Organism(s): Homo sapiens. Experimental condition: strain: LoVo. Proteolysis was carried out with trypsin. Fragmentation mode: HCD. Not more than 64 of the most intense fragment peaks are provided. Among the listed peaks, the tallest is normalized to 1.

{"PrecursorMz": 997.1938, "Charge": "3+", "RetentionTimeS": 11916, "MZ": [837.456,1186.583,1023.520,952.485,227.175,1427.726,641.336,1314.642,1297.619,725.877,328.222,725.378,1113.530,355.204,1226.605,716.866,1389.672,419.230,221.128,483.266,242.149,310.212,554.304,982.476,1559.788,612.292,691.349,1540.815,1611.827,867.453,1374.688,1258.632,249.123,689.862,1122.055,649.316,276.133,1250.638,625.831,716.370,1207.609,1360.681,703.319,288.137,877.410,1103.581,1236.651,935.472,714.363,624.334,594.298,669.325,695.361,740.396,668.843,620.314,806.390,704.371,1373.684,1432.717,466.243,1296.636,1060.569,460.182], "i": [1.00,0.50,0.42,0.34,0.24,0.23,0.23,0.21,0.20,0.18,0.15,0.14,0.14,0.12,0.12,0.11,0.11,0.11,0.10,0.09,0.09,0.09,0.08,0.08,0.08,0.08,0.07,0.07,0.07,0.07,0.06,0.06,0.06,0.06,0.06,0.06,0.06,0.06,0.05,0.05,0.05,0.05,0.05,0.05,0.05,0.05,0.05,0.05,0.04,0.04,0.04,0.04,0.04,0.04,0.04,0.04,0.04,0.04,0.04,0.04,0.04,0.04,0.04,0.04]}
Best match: IITFTK[Carbamyl]NNQFQALLQYADPVSAQHAK
Match confidence: 60%
Not ruled out: [Carbamyl]-IITFTKNNQFQALLQYADPVSAQHAK 40%
The site of the modification is ambiguous.
From protein: Polypyrimidine tract-binding protein 1 (PTBP1, P26599); Species: Homo sapiens; Observed mass: 2988.560 Da
Peak assignments under the best match: int(TF-CO) at 221.128; b2 at 227.175; int(LQ) at 242.149; int(TF) at 249.123; int(QF) at 276.133; b3-H2O at 310.212; b3 at 328.222; y3 at 355.204; y8²⁺ at 419.230; y4-NH3 at 466.243; y4 at 483.266; y5 at 554.304; int(PVSAQH) at 620.314; b10²⁺ at 625.831; y6 at 641.336; y12-NH3²⁺ at 649.316; b11²⁺ at 689.862; y13²⁺ at 714.363; b12-H2O²⁺ at 716.370; b12-NH3²⁺ at 716.866; b12²⁺ at 725.378; b12²⁺ isotope at 725.877; y7 at 740.396; y8 at 837.456; y9 at 952.485; y10 at 1023.520; b9 at 1103.581; y20²⁺ at 1122.055; y11 at 1186.583; y21²⁺ at 1207.609; b10 at 1250.638; y12-H2O at 1296.636; y12-NH3 at 1297.619; y12 at 1314.642; b11-H2O at 1360.681; y24-NH3²⁺ at 1373.684; y13 at 1427.726; b12-NH3 at 1432.717; y14 at 1540.815; y15 at 1611.827